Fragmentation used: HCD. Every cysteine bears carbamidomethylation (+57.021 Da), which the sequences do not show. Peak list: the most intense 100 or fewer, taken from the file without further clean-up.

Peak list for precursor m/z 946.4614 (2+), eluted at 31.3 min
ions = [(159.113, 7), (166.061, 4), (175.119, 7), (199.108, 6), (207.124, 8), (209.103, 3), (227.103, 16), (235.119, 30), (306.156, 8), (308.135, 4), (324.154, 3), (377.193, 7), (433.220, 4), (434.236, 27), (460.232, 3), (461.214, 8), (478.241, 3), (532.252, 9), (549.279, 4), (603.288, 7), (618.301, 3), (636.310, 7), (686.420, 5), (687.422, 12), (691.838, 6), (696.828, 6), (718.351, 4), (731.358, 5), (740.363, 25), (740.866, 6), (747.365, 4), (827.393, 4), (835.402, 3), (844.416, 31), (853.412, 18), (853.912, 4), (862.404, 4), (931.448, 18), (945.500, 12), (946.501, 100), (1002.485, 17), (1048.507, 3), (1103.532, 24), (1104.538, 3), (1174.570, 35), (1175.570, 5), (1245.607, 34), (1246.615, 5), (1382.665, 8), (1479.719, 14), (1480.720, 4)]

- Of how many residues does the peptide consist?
  Peptide length = 19 residues.

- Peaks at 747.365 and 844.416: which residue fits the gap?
  The difference is 97.051, which corresponds to proline (P), residue mass 97.053.

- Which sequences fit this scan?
  SVPEPHAATASPPTDGTTR, probability 0.99

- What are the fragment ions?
  y12	1174.570
y13	1245.607
y8	844.416
PH internal	235.119
y4	434.236
y15++	740.363
y11	1103.532
y17++	853.412
y9	931.448
y10	1002.485
PE internal	227.103
y15	1479.719
PEPHA internal	532.252
PHA internal	306.156
y14	1382.665
PH-CO internal	207.124
PEPH internal	461.214
a2	159.113
PHAA internal	377.193
y1	175.119
PEPHAA internal	603.288
y15++ isotope	740.866
y14++	691.838
PT internal	199.108
y13 isotope	1246.615
y15-H2O++	731.358
y12 isotope	1175.570
PHAATA internal	549.279
b7	718.351
y7	747.365
y15 isotope	1480.720
y17++ isotope	853.912
y8-NH3	827.393
y11 isotope	1104.538
PHAAT internal	478.241
b11	1048.507
PEP internal	324.154
HA internal	209.103

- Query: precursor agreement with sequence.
  Using the theoretical m/z of 946.4609, one obtains an error of +0.6 ppm.

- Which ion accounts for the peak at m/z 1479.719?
  Peak m/z 1479.719 -> y15: the last 15 residues (PHAATASPPTDGTTR), charge 1+.

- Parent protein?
  Microtubule-associated protein 1A (MAP1A, P78559), residues 1254 to 1272.

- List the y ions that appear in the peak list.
  y1, y4, y7, y8, y9, y10, y11, y12, y13, y14, y15 and y17.